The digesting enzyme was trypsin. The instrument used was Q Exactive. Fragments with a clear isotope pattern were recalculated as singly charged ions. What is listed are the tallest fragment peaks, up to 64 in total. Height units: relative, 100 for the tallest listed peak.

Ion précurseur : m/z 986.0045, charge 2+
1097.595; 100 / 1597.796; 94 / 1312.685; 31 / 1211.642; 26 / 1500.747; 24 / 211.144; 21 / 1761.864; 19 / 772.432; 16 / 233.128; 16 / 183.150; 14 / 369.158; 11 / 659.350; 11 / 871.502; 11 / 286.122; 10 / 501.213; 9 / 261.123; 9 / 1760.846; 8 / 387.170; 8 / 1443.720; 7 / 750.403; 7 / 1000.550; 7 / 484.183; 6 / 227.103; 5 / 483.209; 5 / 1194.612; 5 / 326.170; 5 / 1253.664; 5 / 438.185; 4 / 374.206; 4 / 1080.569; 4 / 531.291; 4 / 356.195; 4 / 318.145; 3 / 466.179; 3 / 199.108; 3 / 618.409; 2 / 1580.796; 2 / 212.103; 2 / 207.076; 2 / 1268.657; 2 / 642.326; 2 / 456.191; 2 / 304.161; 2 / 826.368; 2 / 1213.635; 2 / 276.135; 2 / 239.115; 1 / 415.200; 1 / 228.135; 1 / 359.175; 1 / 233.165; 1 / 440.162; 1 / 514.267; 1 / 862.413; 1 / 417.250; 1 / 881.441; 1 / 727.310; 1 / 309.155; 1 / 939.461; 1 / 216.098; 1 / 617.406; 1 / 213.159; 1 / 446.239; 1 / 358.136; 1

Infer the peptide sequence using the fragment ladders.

The precursor m/z of 986.0045 at charge 2+ translates to a neutral mass of 1969.994 Da.

Start at 19.018 (water plus a proton) and follow the y series from the C-terminus:
y2 304.161: +285.143 = perhaps E + R, or V + W (order unknown)
y3 417.250: +113.089 = L/I
y4 531.291: +114.041 = N
y5 659.350: +128.059 = Q
y6 772.432: +113.082 = L/I
y7 871.502: +99.070 = V
y8 1000.550: +129.048 = E
y9 1097.595: +97.045 = P
y10 1211.642: +114.047 = N
y12 1443.720: +232.078 = perhaps M + T (order unknown)
y13 1500.747: +57.027 = G
y14 1597.796: +97.049 = P
y15 1760.846: +163.050 = Y
From the end of the y ladder to the whole peptide (MH+): 210.16 = perhaps L/I + P (order unknown)

b ladder, starting at 1.007 for a proton, read from the N-terminus:
b2 211.144: +210.137 = perhaps L/I + P (order unknown)
b3 374.206: +163.062 = Y

Together the steps give [210.137 Da]YPG[232.078 Da]NPEVLQNL[285.143 Da], with each open stretch written as its mass. Any L could be I.

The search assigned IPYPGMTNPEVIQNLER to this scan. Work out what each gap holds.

The gap of 210.137 is IP, calculated 210.137.
The gap of 232.078 is MT, calculated 232.088.
The gap of 285.143 is ER, calculated 285.144.
Calculated mass 1969.993 Da; observed 1969.994 Da.

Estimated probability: 99%
Explained peaks: 183.150 (a2), 199.108 (int(PE-CO)), 211.144 (b2), 212.103 (int(NP)), 213.159 (int(VI)), 216.098 (int(TN)), 227.103 (int(PE)), 228.135 (int(NL)), 233.128 (int(PY-CO)), 261.123 (int(PY)), 286.122 (int(PGM)), 304.161 (y2), 318.145 (int(YPG)), 326.170 (int(PEV)), 356.195 (b3-H2O), 374.206 (b3), 387.170 (int(PGMT)), 415.200 (int(PYPG)), 417.250 (y3), 501.213 (int(PGMTN)), 514.267 (y4-NH3), 531.291 (y4), 642.326 (y5-NH3), 659.350 (y5), 772.432 (y6), 871.502 (y7), 1000.550 (y8), 1080.569 (y9-NH3), 1097.595 (y9), 1194.612 (y10-NH3), 1211.642 (y10), 1312.685 (b12), 1443.720 (y12), 1500.747 (y13), 1580.796 (y14-NH3), 1597.796 (y14), 1760.846 (y15)